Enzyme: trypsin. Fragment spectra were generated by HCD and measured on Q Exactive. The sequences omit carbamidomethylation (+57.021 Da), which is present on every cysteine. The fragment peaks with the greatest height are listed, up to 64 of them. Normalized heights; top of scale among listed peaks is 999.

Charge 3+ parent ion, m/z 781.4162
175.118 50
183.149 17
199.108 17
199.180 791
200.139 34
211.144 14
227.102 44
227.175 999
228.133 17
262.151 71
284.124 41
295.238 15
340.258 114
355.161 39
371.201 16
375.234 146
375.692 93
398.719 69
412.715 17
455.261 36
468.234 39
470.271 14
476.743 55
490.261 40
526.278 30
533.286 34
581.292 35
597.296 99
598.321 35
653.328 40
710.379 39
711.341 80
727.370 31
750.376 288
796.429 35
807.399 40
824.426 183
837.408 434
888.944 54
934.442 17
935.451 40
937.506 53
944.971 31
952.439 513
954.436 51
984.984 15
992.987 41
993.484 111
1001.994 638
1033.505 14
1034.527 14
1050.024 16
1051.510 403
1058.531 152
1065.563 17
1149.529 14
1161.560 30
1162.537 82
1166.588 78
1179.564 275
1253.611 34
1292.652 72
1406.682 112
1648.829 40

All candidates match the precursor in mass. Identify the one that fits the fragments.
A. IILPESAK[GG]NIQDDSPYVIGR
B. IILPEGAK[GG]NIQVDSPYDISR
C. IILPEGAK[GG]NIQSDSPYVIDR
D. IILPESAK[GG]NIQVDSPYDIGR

IILPEGAK[GG]NIQVDSPYDISR (B). Series b and y, matched ions: 6 for A, 19 for B, 11 for C and 7 for D.

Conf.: 99%
Fragment assignments: 175.118 [y1]; 262.151 [y2]; 375.234 [y3]; 490.261 [y4]; 653.328 [y5]; 750.376 [y6]; 375.692 [y6++]; 837.408 [y7]; 952.439 [y8]; 1051.510 [y9]; 1179.564 [y10]; 1292.652 [y11]; 1406.682 [y12]; 1648.829 [y13]; 888.944 [y15++]; 1001.994 [y17++]; 1058.531 [y18++]; 227.175 [b2]; 340.258 [b3]; 1161.560 [y10-H2O]; 1162.537 [y10-NH3]; 992.987 [y17-H2O++]; 993.484 [y17-NH3++]; 1050.024 [y18-NH3++]; 199.180 [a2]; 183.149 [int LP-CO]; 199.108 [int PE-CO]; 200.139 [int NI-CO]; 211.144 [int LP]; 227.102 [int PE]; 228.133 [int NI]; 284.124 [int PEG]; 355.161 [int PEGA]; 371.201 [int GAK[GG]]; 455.261 [int NIQV]; 470.271 [int K[GG]NI]; 597.296 [int PEGAK[GG]]; 711.341 [int PEGAK[GG]N]